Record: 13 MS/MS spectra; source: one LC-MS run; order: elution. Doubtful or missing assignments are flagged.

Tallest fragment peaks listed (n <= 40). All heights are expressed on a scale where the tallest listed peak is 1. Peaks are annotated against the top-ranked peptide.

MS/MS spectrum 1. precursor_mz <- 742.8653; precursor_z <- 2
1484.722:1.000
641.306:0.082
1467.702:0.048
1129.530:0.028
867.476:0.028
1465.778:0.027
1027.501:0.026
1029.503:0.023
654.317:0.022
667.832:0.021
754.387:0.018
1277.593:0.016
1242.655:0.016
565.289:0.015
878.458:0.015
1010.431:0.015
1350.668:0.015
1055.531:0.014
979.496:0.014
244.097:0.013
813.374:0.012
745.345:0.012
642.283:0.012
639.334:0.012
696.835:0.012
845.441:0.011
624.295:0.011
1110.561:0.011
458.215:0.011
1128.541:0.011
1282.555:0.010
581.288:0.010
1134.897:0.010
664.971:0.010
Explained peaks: b_2+ 244.097, y_7+ 641.306, y_8+ 754.387, y_9+ 867.476, y_10+ 1027.501, y_11-H2O+ 1110.561, y_11+ 1128.541, prec+ 1484.722
Peptide: DQITC[+57.0215]LLGHN[+0.9840]GAGK
Probability: 55%
Also possible: none in contention

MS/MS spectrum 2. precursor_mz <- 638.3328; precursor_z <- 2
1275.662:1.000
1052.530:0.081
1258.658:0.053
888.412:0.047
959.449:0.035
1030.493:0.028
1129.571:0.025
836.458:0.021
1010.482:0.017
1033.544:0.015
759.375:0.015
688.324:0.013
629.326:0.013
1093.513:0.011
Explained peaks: prec-H2O++ 629.326, b_6+ 688.324, b_7+ 759.375, y_8+ 836.458, b_8+ 888.412, b_9+ 959.449, b_10+ 1030.493, b_11+ 1129.571, prec+ 1275.662
Peptide: QITD[-18.0106]TFAEAAVK
Probability: 15%
Also possible: QIT[-18.0106]DTFAEAAVK, 10%
These differ only in where the modification sits.

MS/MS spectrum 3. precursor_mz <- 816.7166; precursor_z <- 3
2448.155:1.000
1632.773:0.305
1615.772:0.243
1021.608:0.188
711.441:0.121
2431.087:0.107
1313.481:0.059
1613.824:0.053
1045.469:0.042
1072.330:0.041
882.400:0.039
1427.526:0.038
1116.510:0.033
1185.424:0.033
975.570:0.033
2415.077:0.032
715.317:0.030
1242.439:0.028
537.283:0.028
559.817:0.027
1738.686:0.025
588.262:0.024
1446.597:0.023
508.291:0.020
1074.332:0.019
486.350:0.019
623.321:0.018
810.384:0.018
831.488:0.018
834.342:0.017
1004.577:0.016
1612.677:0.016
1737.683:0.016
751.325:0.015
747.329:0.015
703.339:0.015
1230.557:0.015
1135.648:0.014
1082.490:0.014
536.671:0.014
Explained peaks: b_9++ 536.671, y_10-NH3++ 559.817, y_6+ 711.441, y_9-NH3+ 1004.577, y_9+ 1021.608, b_9+ 1072.330, y_10+ 1135.648, b_10+ 1185.424, b_11+ 1242.439, b_12+ 1313.481, b_13+ 1427.526, b_16+ 1737.683, b_16+ M+1 1738.686
Peptide: C[+39.9949]ELC[+57.0215]GHC[+57.0215]GDLGANPNVPEPLKK
Probability: 35%
Also possible: none in contention

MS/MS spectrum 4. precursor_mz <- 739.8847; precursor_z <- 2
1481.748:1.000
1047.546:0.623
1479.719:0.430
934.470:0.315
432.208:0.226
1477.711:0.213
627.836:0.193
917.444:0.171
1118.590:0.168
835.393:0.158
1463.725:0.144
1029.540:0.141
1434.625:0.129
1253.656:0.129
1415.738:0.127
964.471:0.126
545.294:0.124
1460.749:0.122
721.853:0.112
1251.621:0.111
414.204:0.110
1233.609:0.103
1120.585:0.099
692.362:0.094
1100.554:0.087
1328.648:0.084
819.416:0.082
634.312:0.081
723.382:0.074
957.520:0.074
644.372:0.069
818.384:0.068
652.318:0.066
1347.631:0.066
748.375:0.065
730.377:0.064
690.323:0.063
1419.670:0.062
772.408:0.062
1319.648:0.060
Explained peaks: y_4+ 432.208, y_5+ 545.294, b_5+ 634.312, y_6+ 644.372, b_6+ 748.375, b_7-NH3+ 818.384, b_7+ 835.393, b_8-NH3+ 917.444, b_8+ 934.470, b_9-H2O+ 1029.540, b_9+ 1047.546, b_10-H2O+ 1100.554, b_10+ 1118.590, b_11+ 1233.609, y_11+ 1251.621, b_12+ 1347.631
Peptide: NIDKYNSVIAN[+0.9840]NI
Probability: 60%
Also possible: NIDKYNSVIANN[+0.9840]I, 40%
These differ only in where the modification sits.

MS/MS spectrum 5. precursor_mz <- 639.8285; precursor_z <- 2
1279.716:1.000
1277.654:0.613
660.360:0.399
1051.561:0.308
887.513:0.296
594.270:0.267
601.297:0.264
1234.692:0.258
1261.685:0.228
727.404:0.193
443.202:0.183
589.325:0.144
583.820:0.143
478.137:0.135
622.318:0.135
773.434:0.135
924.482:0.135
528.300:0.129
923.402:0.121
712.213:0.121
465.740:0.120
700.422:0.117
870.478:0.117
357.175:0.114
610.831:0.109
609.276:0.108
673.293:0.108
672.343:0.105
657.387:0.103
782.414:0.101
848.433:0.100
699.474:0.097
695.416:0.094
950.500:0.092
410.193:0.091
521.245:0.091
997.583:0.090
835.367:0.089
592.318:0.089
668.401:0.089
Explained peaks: y_4+ 594.270, b_8+ 870.478, prec+ 1277.654
Peptide: TEGAVLLWM[+15.9949]NK via the M+1 peak
Probability: 30%
Also possible: ASTMLPAEIMSK, 5%
Different peptides fit this precursor.

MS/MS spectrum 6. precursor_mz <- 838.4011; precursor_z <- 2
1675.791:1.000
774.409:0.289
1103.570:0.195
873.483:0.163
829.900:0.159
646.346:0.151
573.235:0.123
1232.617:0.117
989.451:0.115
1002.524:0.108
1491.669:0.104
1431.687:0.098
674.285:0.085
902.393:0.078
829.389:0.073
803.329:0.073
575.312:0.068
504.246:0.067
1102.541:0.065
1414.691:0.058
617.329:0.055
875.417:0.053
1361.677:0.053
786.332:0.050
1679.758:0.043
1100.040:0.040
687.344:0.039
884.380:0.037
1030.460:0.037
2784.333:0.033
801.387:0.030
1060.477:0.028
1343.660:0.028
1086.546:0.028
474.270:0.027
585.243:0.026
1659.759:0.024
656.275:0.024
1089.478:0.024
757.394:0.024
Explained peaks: y_4+ 504.246, y_5+ 617.329, b_6+ 687.344, b_7+ 801.387, prec-H2O++ 829.389, prec-NH3++ 829.900, y_7+ 875.417, y_8+ 989.451, y_9+ 1102.541, y_12+ 1491.669, prec+ 1675.791
Peptide: LAEEMINEEIN[+0.9840]DVR
Probability: 85%
Also possible: none in contention

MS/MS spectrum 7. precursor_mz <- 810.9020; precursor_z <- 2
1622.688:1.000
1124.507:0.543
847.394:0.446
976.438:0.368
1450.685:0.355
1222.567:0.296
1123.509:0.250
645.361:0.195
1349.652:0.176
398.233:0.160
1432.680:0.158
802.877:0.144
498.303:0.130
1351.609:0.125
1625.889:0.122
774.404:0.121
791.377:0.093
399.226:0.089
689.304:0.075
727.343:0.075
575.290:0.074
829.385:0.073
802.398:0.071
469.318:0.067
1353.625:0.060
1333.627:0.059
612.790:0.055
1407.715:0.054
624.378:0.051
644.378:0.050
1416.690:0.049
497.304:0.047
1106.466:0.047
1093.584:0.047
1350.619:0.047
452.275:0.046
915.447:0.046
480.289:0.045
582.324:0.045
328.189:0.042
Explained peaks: VVQ[+0.9840] internal 328.189, b_4+ 399.226, b_5-H2O+ 480.289, b_6+ 645.361, b_7+ 774.404, prec-NH3++ 802.398, y_8-H2O+ 829.385, y_8+ 847.394, b_9-NH3+ 915.447, y_9+ 976.438, y_10-NH3+ 1106.466, y_10+ 1123.509, y_11+ 1222.567, y_12+ 1351.609, y_13-H2O+ 1432.680, y_13+ 1450.685
Peptide: AVVQ[+0.9840]VFEGTDGIDNR
Probability: 90%
Also possible: none in contention

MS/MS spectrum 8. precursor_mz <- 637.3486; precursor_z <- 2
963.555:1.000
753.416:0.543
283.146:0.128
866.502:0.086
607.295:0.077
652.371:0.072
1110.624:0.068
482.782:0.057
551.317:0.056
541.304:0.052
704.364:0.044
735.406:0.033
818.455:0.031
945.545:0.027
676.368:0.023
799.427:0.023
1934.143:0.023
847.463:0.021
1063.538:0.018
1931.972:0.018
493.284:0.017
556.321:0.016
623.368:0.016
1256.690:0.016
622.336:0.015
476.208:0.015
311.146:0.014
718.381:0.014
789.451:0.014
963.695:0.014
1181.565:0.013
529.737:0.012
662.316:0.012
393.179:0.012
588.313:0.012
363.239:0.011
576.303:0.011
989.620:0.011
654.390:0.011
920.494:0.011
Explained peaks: a_2+ 283.146, TGAY internal 393.179, PITTGA internal 541.304, y_5+ 551.317, y_6+ 652.371, y_7-H2O+ 735.406, y_7+ 753.416, y_8+ 866.502, y_9-H2O+ 945.545, y_9+ 963.555, y_10+ 1110.624
Peptide: YFPITTGAYIK
Probability: 99%
Also possible: none in contention

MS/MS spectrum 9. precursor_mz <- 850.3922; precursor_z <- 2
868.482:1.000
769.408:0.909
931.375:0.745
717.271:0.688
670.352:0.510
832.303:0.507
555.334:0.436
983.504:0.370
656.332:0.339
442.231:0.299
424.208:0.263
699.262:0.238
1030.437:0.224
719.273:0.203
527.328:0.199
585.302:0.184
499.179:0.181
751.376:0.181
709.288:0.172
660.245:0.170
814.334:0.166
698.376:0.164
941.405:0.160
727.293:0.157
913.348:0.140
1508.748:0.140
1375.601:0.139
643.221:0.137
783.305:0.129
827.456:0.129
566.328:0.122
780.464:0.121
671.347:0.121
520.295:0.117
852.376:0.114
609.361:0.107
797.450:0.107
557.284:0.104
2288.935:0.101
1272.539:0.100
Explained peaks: b_5+ 442.231, y_6-NH3+ 643.221, y_6+ 660.245, b_7+ 670.352, y_7-H2O+ 699.262, y_7+ 717.271, b_8+ 769.408, y_8+ 832.303, b_9+ 868.482, y_9-H2O+ 913.348, y_9+ 931.375, b_10+ 983.504, y_10+ 1030.437
Peptide: AIAADIDVVDGPNDEGE
Probability: 90%
Also possible: none in contention

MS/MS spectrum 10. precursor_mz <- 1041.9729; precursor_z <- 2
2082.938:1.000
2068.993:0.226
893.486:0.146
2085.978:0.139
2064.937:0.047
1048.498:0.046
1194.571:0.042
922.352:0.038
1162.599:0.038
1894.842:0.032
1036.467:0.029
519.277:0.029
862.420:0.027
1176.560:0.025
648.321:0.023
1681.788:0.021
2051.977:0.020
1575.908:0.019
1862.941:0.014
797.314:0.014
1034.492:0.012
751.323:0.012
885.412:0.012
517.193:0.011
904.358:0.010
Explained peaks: b_6-H2O+ 517.193, y_5+ 519.277, y_6+ 648.321, y_8+ 862.420, b_9-H2O+ 904.358, b_9+ 922.352, y_9+ 1048.498, y_17+ 1894.842, prec+ 2082.938
Peptide: TSSGDSNC[+57.0215]ILWDVESGEVK
Probability: 90%
Also possible: none in contention

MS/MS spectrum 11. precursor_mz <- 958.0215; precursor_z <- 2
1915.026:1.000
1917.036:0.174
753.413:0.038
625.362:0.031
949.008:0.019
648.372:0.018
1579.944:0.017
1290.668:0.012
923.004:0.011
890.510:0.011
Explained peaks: b_6+ 625.362, y_6+ 648.372, b_7+ 753.413, y_8+ 890.510, prec-H2O++ 949.008, y_13+ 1290.668, prec+ 1915.026
Peptide: APLLTEQGSGAEILVTGMK
Probability: 60%
Also possible: none in contention

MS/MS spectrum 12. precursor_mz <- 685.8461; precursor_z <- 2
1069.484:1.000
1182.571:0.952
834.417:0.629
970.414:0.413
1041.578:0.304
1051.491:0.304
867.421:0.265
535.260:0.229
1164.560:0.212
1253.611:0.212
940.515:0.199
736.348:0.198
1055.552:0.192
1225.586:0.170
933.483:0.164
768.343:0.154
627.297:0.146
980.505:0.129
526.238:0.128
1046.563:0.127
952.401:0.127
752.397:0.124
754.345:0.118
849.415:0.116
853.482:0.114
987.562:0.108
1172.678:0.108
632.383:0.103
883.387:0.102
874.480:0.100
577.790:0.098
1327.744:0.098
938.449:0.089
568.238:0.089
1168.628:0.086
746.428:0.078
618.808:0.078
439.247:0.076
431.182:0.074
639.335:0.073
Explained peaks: b_4+ 431.182, b_10-H2O++ 526.238, y_8+ 853.482, b_8+ 883.387, y_9+ 940.515, b_9-H2O+ 952.401, b_9+ 970.414, y_10+ 1055.552, b_10+ 1069.484, b_11-H2O+ 1164.560, y_11+ 1168.628, b_11+ 1182.571, b_12+ 1253.611
Peptide: SDLDSLDHSVLAV
Probability: 99%
Also possible: none in contention

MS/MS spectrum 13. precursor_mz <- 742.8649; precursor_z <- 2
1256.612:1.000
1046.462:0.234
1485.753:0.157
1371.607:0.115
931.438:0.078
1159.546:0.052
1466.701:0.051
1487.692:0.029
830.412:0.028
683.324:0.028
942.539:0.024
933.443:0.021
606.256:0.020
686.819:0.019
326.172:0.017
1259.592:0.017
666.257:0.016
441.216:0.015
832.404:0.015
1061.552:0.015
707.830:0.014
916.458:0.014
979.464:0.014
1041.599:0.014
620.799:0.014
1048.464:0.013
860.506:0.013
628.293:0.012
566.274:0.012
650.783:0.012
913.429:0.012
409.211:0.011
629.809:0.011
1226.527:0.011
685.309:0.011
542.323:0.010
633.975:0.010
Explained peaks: b_3+ 326.172, y_3+ 441.216, y_5+ 683.324, y_7-H2O+ 913.429, b_8+ 916.458, y_7+ 931.438, y_8+ 1046.462, y_9+ 1159.546, y_10+ 1256.612, y_11+ 1371.607
Peptide: LDPIDTFNQYMK
Probability: 99%
Also possible: none in contention

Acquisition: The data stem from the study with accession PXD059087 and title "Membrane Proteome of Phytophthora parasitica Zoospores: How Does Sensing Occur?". Sample species: Phytophthora nicotianae. The digest was prepared with trypsin. The data come from timsTOF Pro.